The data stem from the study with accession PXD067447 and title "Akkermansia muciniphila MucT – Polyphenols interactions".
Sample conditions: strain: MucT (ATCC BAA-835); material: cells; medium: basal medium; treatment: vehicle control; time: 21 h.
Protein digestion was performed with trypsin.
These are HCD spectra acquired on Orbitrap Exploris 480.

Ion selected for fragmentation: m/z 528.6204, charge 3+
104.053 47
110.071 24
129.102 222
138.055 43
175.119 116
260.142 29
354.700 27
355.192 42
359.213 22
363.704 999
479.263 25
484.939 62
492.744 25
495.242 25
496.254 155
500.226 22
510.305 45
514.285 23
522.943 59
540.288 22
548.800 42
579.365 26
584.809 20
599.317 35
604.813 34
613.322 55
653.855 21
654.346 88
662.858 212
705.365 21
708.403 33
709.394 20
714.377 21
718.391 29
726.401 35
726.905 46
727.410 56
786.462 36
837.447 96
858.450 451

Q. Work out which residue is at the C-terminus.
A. Arginine (R)

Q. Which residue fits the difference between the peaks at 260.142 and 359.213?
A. Between the peaks lies a gap of 99.071, matching valine (V), for which the residue mass is 99.068.

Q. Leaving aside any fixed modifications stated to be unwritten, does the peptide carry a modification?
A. No reportable modification.

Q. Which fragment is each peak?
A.
- Imm-M, 104.053
- y1, 175.119
- b2, 260.142
- y6-18^2+, 354.700
- y6-17^2+, 355.192
- b3, 359.213
- y6^2+, 363.704
- y12^3+, 484.939
- precursor-17^3+, 522.943
- y9-17^2+, 540.288
- y9^2+, 548.800
- y10-17^2+, 604.813
- y10^2+, 613.322
- y11-18^2+, 653.855
- y11-17^2+, 654.346
- y11^2+, 662.858
- b12^2+, 705.365
- y12-17^2+, 718.391
- y6, 726.401
- y12^2+, 726.905
- y12^2+ 13C, 727.410
- b7, 858.450

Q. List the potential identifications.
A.
#1 MKVEVRDPSNPRR: near certain, 99%